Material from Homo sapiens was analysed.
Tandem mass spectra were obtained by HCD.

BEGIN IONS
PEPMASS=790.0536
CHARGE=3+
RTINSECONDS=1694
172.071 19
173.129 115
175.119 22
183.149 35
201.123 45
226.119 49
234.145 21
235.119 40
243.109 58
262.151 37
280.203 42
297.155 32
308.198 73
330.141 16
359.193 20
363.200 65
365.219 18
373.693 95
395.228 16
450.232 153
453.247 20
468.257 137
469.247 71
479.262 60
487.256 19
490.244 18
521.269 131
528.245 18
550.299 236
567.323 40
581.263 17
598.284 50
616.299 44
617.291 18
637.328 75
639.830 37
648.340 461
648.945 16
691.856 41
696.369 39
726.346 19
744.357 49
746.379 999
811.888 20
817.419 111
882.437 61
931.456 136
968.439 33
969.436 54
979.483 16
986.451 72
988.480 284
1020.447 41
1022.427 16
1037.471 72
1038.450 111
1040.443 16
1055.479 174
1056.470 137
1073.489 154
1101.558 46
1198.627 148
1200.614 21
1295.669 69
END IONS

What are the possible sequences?
#1 SLGTQEQNQSPPLGNAPQASTSR [high, 99%]

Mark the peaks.
int GN 172.071 | a2 173.129 | y1 175.119 | b2 201.123 | int PQ 226.119 | int QN 243.109 | y2 262.151 | int APQ 297.155 | int PPL 308.198 | int NQS 330.141 | b4 359.193 | y3 363.200 | int PPLG 365.219 | y7++ 373.693 | int SPPL 395.228 | y4 450.232 | int PLGNA 453.247 | b5-H2O 469.247 | int PPLGN 479.262 | b5 487.256 | y5 521.269 | int PPLGNA 550.299 | b6-H2O 598.284 | b6 616.299 | y13-NH3++ 639.830 | y13++ 648.340 | y14++ 691.856 | b7-H2O 726.346 | b7 744.357 | y7 746.379 | y8 817.419 | y9 931.456 | b9-H2O 968.439 | b9-NH3 969.436 | b9 986.451 | y10 988.480 | b10-H2O 1055.479 | b10-NH3 1056.470 | b10 1073.489 | y11 1101.558 | y12 1198.627 | y13 1295.669